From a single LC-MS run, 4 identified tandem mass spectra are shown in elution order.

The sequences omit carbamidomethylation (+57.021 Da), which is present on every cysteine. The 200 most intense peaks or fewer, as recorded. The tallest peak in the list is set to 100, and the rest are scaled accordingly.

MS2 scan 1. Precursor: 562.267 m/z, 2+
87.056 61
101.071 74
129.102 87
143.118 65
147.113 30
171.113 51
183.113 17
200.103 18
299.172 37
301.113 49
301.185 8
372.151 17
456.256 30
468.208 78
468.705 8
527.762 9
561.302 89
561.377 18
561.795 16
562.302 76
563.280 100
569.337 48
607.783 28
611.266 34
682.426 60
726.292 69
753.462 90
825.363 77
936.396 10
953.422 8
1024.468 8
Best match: VAQVDGDYEK
ID confidence: 0.99
Mods: none
Calculated mass: 1122.5193 Da
Share of listed intensity explained: 47%
From protein: Taurine ABC transporter periplasmic binding subunit (tauA, Q88RA0)
Species: Pseudomonas putida
Identified fragments: 101.071 is imm(Q), 129.102 is y1-H2O, 143.118 is a2, 147.113 is y1, 171.113 is b2, 200.103 is int AQ, 299.172 is b3, 468.208 is y8-H2O^2+, 611.266 is y5, 726.292 is y6, 825.363 is y7, 936.396 is y8-NH3, 953.422 is y8, 1024.468 is y9

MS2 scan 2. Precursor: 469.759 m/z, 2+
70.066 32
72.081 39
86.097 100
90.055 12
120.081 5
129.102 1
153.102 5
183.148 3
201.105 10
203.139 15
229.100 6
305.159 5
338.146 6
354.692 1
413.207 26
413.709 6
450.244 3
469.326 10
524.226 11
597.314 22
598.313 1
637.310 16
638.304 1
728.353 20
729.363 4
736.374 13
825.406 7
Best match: AEHWIVLA
ID confidence: 0.99
Mods: none
Calculated mass: 937.5022 Da
Share of listed intensity explained: 56%
From protein: PqqA binding protein 1 (pqqD1, Q88QV7)
Species: Pseudomonas putida
Identified fragments: 72.081 is imm(V), 86.097 is imm(L/I), 90.055 is y1, 203.139 is y2, 338.146 is b3, 524.226 is b4, 637.310 is b5, 736.374 is b6
Likely co-fragmented peptide: LPMFFQR (2+), giving 450.244 is y3, 597.314 is y4, 728.353 is y5, 825.406 is y6

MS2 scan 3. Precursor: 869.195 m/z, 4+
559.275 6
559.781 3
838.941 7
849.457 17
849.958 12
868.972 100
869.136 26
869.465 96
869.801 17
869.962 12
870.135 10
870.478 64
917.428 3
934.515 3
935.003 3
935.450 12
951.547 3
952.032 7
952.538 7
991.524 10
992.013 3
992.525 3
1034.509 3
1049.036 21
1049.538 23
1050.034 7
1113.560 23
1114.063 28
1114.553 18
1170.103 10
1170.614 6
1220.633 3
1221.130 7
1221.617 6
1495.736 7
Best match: LSFDKDAGTVTLEDNGIGMSREDVIAHLGTIAK
ID confidence: 0.90
Mods: none
Calculated mass: 3472.7508 Da
Share of listed intensity explained: 34%
From protein: Chaperone protein HtpG (htpG, Q88FB9)
Species: Pseudomonas putida
Identified fragments: 559.275 is b11-H2O^2+, 559.781 is b11-H2O^2+ isotope, 849.457 is y16^2+, 849.958 is y16^2+ isotope, 917.428 is b9-H2O, 934.515 is y18^2+, 935.450 is b9, 991.524 is y19^2+, 1034.509 is b10, 1049.036 is y20^2+, 1049.538 is y20^2+ isotope, 1050.034 is y20^2+ 2nd isotope, 1113.560 is y21^2+, 1114.063 is y21^2+ isotope, 1170.103 is y22^2+, 1170.614 is y22^2+ isotope, 1220.633 is y23^2+, 1221.130 is y23^2+ isotope

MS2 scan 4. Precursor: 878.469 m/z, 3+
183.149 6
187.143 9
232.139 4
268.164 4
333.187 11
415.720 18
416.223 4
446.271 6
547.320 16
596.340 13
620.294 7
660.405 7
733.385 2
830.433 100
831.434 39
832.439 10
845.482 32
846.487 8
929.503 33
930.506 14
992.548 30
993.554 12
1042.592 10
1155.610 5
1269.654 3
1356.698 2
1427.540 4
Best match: TLPAVTNLPIGEASNYFGQLTLTGR
ID confidence: 0.90
Mods: none
Calculated mass: 2632.3861 Da
Share of listed intensity explained: 40%
From protein: UvrABC system protein A (uvrA, Q88QK7)
Species: Pseudomonas putida
Identified fragments: 187.143 is a2, 232.139 is y2, 268.164 is int PAV, 333.187 is y3, 446.271 is y4, 547.320 is y5, 596.340 is int PAVTNL, 660.405 is y6, 845.482 is y8, 846.487 is y8 isotope, 992.548 is y9, 993.554 is y9 isotope, 1155.610 is y10, 1269.654 is y11, 1356.698 is y12

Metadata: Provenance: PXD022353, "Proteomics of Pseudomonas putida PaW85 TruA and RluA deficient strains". This one is from Pseudomonas putida KT2440. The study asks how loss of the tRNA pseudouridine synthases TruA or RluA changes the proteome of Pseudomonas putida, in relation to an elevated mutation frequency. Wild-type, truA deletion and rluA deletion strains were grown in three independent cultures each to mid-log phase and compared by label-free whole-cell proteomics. Recorded for this sample: strain: PaW85 (KT2440 isogenic); material: whole cells; genotype: wild type; medium: M9 glucose + casamino acids; time: mid-log phase. Protein cleavage by trypsin. Source instrument: LTQ Orbitrap XL.